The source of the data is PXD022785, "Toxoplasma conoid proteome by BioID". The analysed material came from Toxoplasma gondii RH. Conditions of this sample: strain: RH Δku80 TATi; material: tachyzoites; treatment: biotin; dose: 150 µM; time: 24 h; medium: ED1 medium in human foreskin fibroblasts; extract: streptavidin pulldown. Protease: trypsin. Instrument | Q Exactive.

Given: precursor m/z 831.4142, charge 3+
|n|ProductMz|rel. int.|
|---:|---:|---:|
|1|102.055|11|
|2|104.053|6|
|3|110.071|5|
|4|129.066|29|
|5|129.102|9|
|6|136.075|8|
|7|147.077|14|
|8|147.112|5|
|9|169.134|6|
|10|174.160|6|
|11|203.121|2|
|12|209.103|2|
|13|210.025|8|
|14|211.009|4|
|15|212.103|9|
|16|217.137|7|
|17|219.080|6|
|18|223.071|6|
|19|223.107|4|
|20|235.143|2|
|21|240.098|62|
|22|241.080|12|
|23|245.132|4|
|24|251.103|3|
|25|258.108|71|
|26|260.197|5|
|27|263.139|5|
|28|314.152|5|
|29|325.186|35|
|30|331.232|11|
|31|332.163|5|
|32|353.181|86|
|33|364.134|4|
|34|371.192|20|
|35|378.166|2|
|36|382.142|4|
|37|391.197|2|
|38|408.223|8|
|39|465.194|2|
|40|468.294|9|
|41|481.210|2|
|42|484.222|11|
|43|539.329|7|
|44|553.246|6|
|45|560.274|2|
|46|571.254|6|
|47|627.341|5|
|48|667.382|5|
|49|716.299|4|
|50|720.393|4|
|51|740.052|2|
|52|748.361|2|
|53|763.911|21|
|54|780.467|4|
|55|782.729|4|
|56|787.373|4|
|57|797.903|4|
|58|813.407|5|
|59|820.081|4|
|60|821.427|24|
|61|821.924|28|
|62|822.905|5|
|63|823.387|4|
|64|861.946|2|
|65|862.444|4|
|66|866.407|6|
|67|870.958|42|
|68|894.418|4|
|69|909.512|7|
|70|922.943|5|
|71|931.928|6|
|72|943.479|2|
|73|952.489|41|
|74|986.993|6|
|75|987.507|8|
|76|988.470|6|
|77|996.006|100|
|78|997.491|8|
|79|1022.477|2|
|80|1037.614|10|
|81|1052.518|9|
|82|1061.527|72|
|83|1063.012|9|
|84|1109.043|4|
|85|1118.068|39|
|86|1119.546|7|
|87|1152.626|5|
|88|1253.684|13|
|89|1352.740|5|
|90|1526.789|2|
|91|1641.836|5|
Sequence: EQIMSYVDSSVTDKELQAHAIK
Chance of being right: 0.99
Modifications: none
Molecular formula: C107H174N28O38S
Calculated monoisotopic mass: 2491.2265 Da
Mass error: -2.3 ppm
Backbone bonds with an ion: 20 of 21
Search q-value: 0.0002
Fragment annotation: 102.06 = a1, 104.05 = M immonium, 110.07 = H immonium, 129.10 = y1-H2O, 136.08 = Y immonium, 147.11 = y1, 209.10 = internal-AH, 217.14 = internal-IM-CO, 219.08 = internal-MS, 223.11 = internal-SY-CO, 235.14 = internal-YV-CO, 240.10 = b2-H2O, 241.08 = b2-NH3, 245.13 = internal-IM, 251.10 = internal-SY, 258.11 = b2, 260.20 = y2, 263.14 = internal-YV, 314.15 = internal-IMS-H2O, 331.23 = y3, 332.16 = internal-IMS, 353.18 = b3-H2O, 364.13 = internal-MSY-H2O, 371.19 = b3, 378.17 = internal-YVD, 382.14 = internal-MSY, 465.19 = internal-SYVD, 468.29 = y4, 481.21 = internal-MSYV, 484.22 = b4-H2O, 539.33 = y5, 571.25 = b5-H2O, 627.34 = y11 2+, 667.38 = y6, 720.39 = y13 2+, 763.91 = y14 2+, 780.47 = y7, 821.43 = y15 2+, 821.92 = y15 2+ 13C, 861.95 = y16-H2O 2+, 862.44 = y16-NH3 2+, 870.96 = y16 2+, 909.51 = y8, 943.48 = y17-H2O 2+, 952.49 = y17 2+, 986.99 = y18-H2O 2+, 996.01 = y18 2+, 1037.61 = y9, 1052.52 = y19-H2O 2+, 1061.53 = y19 2+, 1118.07 = y20 2+, 1152.63 = y10, 1253.68 = y11, 1352.74 = y12, 1641.84 = y15